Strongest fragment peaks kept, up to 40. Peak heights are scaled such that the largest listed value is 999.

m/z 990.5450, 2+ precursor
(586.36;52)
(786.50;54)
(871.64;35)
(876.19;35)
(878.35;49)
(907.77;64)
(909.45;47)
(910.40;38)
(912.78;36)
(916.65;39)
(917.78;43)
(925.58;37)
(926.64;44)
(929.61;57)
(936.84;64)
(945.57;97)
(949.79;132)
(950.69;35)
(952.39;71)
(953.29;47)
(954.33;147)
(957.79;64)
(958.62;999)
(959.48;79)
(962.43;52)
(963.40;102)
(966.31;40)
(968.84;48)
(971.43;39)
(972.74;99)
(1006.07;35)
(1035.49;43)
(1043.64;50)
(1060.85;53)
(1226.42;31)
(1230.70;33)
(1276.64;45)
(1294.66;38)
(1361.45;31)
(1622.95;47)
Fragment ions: 945.57 is y6, 1294.66 is y9, 1622.95 is y13, 1035.49 is b8, 1043.64 is y7-NH3
Sequences that fit:
  [TMT6plex]-QAGSISM[Oxidation]DLQLTNK[TMT6plex] (prob. 0.90)
PTMs: a TMT 6/10/11-plex tag on the N-terminus, oxidation on M7 and a TMT 6/10/11-plex tag on K14
Elemental formula: C78[13C]8H148N20[15N]2O28S
Precursor error: -0.4 ppm
Share of listed intensity explained: 9%
Bonds covered: 3 of 13
Organism: Mus musculus
Order not shown by the fragments: A2-I5, S6-D8, L9-K14

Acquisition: The sample was prepared from Mus musculus. Protease used: trypsin. Instrument and fragmentation method: Orbitrap Fusion Lumos, CID. Expect fragment mass errors of up to 0.5 m/z.